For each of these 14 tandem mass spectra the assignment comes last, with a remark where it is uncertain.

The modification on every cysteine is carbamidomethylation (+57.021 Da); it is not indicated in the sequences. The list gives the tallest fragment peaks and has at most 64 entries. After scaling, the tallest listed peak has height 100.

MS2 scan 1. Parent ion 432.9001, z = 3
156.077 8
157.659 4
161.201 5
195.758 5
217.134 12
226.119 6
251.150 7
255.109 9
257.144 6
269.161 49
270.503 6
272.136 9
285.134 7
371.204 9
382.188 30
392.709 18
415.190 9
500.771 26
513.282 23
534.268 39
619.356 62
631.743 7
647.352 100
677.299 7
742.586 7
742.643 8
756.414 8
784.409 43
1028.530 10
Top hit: DRVYIHPFHL - 90%
Theoretical neutral mass: 1295.6775 Da
Intensity explained: 80%
Observed mass: 1295.678 Da
Peaks accounted for: b5 (647.352); a5 (619.356); y2 (269.161); b6 (784.409); b4 (534.268); HPF internal (382.188); y4 (513.282); b6++ (392.709); b8 (1028.530); b2-NH3 (255.109); b2 (272.136); b3 (371.204); a6 (756.414); y2-H2O (251.150); FH internal (285.134); y4++ (257.144)

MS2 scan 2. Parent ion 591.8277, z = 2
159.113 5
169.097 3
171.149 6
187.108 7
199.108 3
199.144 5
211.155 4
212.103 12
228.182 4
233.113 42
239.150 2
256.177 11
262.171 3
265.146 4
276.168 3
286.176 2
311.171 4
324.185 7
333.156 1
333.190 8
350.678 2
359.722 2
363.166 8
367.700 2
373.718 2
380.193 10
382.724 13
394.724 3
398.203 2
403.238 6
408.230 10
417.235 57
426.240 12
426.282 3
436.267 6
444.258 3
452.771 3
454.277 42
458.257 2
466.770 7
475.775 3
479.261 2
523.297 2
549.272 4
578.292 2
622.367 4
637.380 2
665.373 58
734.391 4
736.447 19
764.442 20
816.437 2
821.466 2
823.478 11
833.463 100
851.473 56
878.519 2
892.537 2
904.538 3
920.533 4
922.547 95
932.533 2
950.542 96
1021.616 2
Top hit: unassigned
Observed mass: 1181.641 Da

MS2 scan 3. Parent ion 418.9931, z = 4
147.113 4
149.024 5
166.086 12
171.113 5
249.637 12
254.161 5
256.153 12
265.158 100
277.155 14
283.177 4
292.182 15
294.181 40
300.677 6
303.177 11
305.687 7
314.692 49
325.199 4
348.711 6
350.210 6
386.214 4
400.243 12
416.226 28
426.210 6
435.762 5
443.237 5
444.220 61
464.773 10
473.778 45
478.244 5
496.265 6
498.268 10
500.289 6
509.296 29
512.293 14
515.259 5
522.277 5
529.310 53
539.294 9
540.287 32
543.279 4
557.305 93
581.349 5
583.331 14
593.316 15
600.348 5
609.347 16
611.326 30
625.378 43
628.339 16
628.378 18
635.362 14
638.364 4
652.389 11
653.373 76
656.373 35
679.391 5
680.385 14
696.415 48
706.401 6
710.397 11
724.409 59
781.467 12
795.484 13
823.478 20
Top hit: GTRELVAPRANTLKF - 98%
Theoretical neutral mass: 1671.9420 Da
Intensity explained: 47%
Observed mass: 1671.943 Da
Peaks accounted for: b5 (557.305); PRANTL internal (653.373); b4 (444.220); a5 (529.310); y8++ (473.778); y2 (294.181); b6 (656.373); PRANT internal (540.287); y9++ (509.296); a4 (416.226); a6 (628.378); y2-NH3 (277.155); b11++ (583.331); y1 (166.086); y8-H2O++ (464.773); b5-H2O (539.294); b4-H2O (426.210); y9-H2O++ (500.289); RANT internal (443.237); b6-H2O (638.364); APR internal (325.199)

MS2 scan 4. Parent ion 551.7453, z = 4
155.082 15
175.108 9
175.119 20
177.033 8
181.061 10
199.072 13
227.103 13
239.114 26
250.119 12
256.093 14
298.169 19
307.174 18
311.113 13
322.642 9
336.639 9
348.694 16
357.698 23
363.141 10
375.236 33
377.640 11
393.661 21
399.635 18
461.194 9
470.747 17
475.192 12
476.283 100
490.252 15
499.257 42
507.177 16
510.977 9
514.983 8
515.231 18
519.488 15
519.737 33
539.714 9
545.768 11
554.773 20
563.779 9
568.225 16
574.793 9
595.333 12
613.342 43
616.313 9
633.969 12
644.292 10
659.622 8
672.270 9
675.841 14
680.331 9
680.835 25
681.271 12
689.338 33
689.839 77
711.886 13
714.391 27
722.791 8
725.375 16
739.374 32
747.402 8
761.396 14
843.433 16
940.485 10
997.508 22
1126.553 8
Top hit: not identified
Observed mass: 2202.952 Da

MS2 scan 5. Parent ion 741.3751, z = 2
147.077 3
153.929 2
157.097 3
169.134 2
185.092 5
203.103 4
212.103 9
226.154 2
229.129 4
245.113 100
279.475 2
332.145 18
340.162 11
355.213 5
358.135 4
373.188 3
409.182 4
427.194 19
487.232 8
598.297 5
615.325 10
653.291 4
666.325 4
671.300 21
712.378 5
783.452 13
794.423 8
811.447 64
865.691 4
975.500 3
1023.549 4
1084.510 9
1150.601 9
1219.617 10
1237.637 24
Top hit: unknown
Observed mass: 1480.736 Da

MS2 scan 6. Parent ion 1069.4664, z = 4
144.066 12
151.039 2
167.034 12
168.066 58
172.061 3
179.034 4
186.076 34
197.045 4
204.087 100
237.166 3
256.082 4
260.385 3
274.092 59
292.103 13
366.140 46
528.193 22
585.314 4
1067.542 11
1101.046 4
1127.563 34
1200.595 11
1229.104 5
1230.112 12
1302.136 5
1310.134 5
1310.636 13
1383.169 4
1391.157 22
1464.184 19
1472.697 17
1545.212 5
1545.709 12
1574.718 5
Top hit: no reliable match
Observed mass: 4273.836 Da

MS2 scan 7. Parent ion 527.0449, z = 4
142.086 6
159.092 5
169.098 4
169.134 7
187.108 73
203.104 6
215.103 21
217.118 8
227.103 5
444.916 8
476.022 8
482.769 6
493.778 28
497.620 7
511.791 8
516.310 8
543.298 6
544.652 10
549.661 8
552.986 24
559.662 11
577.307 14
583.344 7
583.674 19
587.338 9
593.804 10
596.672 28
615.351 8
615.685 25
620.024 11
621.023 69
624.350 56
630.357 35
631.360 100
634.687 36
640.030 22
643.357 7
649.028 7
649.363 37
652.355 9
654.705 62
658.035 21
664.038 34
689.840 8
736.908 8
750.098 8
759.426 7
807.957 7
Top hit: no peptide assigned
Observed mass: 2104.150 Da

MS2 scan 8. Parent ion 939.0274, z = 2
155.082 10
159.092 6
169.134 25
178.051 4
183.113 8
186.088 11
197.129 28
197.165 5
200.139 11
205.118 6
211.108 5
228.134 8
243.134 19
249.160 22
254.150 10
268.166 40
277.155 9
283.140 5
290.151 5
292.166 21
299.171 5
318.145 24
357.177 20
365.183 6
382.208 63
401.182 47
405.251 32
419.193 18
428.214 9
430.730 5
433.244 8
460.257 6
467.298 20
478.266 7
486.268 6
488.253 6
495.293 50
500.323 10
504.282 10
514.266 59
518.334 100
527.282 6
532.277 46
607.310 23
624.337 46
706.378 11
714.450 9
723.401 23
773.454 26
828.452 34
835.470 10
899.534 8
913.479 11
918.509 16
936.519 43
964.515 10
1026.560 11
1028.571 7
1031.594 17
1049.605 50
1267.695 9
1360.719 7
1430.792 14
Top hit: unknown
Observed mass: 1876.040 Da

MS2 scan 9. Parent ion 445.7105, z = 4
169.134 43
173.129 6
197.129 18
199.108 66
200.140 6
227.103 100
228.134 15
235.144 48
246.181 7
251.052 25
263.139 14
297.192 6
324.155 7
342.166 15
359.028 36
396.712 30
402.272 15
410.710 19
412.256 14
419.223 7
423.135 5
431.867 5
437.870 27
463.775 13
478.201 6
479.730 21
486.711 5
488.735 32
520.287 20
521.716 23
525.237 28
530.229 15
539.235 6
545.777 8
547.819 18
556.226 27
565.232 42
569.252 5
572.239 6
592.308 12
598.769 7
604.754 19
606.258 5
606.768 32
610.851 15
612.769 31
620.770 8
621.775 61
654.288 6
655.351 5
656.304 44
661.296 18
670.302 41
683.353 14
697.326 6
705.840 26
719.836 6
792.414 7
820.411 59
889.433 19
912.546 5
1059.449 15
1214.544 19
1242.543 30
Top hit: not identified
Observed mass: 1778.813 Da

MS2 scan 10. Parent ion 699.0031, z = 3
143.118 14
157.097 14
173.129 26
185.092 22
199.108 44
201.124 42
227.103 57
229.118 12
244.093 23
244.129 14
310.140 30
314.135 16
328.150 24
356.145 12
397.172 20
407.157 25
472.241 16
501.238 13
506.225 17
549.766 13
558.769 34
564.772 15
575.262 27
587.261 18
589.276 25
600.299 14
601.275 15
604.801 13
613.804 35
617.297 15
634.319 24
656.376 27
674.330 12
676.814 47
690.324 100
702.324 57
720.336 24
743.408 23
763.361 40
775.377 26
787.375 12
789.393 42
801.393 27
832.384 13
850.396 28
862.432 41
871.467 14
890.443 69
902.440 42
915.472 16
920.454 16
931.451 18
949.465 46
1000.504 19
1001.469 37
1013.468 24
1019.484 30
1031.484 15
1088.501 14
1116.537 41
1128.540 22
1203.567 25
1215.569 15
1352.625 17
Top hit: none found
Observed mass: 2093.987 Da

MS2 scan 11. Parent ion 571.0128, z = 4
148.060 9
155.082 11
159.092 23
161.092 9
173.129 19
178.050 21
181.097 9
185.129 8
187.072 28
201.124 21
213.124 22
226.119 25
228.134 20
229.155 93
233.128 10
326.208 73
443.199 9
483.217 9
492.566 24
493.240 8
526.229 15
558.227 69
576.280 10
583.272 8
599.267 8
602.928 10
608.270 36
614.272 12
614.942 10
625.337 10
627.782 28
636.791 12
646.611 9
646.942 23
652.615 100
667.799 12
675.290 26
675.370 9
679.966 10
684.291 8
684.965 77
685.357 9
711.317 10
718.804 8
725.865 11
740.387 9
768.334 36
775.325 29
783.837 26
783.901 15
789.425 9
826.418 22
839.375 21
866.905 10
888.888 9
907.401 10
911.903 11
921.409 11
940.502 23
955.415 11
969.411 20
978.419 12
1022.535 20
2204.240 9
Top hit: no peptide assigned
Observed mass: 2280.022 Da

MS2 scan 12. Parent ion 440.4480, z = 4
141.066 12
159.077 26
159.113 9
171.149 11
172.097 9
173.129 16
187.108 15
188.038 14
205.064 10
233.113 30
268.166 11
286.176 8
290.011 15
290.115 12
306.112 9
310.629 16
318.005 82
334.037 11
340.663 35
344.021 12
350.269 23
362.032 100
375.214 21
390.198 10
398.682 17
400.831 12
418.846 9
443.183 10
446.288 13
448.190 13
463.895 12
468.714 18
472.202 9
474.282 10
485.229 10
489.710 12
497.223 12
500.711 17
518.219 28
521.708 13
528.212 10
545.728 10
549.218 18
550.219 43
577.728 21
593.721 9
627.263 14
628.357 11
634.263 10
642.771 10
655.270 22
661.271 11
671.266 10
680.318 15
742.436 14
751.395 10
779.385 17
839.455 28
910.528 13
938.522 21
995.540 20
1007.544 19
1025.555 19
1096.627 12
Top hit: none found
Observed mass: 1757.763 Da

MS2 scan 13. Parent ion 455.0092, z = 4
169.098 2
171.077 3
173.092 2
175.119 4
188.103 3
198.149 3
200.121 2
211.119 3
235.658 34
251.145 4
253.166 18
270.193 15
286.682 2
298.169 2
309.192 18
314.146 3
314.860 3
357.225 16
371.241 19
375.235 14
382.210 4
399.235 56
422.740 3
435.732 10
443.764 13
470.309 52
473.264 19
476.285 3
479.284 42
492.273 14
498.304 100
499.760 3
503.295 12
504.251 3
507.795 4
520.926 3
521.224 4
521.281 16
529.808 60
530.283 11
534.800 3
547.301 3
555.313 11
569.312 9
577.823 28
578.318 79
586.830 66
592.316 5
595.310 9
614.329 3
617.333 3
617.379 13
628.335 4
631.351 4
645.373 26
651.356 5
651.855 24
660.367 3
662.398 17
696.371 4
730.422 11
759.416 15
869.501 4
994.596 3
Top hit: no confident match
Observed mass: 1816.008 Da

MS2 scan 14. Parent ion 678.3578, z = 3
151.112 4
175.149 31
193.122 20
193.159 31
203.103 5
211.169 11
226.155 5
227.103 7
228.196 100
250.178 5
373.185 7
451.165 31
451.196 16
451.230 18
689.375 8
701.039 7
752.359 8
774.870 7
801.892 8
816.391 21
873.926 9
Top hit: unknown
Observed mass: 2032.052 Da

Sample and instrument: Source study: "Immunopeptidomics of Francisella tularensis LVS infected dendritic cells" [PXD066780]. No digest: the peptides were measured without adding a protease. Instrument = Q Exactive.